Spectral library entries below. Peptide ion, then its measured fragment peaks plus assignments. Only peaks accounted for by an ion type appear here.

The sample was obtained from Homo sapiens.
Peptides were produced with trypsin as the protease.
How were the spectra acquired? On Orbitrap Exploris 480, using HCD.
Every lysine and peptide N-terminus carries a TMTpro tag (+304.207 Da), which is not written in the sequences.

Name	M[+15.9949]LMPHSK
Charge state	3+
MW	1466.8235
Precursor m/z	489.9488
Mass,Rel. Int.,Annotation
110.071,100,immonium H
305.215,43,whole tag
329.203,4,y3-18(2+)
338.209,18,y3(2+)
386.735,6,y4(2+)
451.320,40,y1
452.250,71,b1
501.335,60,b2-64
520.341,9,y2-18
537.340,13,a2
538.352,94,y2
565.333,40,b2
632.376,30,b3-64
657.399,4,y3-18
675.410,21,y3
696.375,6,b3
772.464,21,y4
Assignment confidence: confident

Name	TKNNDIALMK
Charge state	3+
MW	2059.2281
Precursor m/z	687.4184
Mass,Rel. Int.,Annotation
305.215,47,whole tag
378.267,4,a1
406.262,17,b1
451.320,69,y1
533.827,8,b4(2+)
582.360,44,y2
591.342,100,b5(2+)
647.884,25,b6(2+)
674.887,5,b7-17(2+)
683.403,40,b7(2+)
695.445,27,y3
739.945,12,b8(2+)
766.481,32,y4
879.567,25,y5
1181.678,17,b5
1205.652,8,y8-17
1222.668,4,y8
1294.756,8,b6
Assignment confidence: confident

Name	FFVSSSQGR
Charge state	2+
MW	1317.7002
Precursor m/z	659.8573
Mass,Rel. Int.,Annotation
112.087,29,immonium R-17
120.081,41,immonium F
157.109,9,y1-18
158.093,40,y1-17
175.119,100,y1
215.114,10,y2-17
232.141,14,y2
305.215,58,whole tag
334.176,6,int(FVS)
343.173,11,y3-17
360.200,11,y3
424.288,18,a1
447.231,17,y4
452.283,38,b1
534.263,16,y5
571.356,8,a2
599.352,46,b2
604.266,6,y6-17
621.296,23,y6
670.421,6,a3
698.421,22,b3
720.363,15,y7
767.437,7,b4-18
785.453,12,b4
867.432,29,y8
872.479,6,b5
Assignment confidence: confident

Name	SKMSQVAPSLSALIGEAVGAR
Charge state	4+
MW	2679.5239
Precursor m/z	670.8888
Mass,Rel. Int.,Annotation
157.097,14,int(VG)
158.093,13,y1-17
175.119,33,y1
185.092,10,int(PS)
201.124,9,int(SL)
272.160,15,int(LSA)
305.215,23,whole tag
385.208,10,int(PSLS)
412.778,24,b2(2+)
473.283,30,y5
478.298,16,b3(2+)
521.814,13,b4(2+)
585.843,100,b5(2+)
602.325,13,y6
635.378,71,b6(2+)
659.347,89,y7
753.931,13,b9-18(2+)
755.402,11,y8-17
762.938,22,b9(2+)
772.431,60,y8
885.514,21,y9
Assignment confidence: confident

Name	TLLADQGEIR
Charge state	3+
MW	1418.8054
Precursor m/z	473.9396
Mass,Rel. Int.,Annotation
112.087,14,immonium R-17
157.109,6,y1-18
158.093,26,y1-17
175.119,100,y1
271.177,20,y2-17
288.203,31,y2
305.215,82,whole tag
406.262,49,b1
491.351,11,a2
501.336,9,b2-18
519.346,65,b2
585.299,16,y5-17
602.326,25,y5
632.430,19,b3
717.352,13,y6
788.388,12,y7
Assignment confidence: confident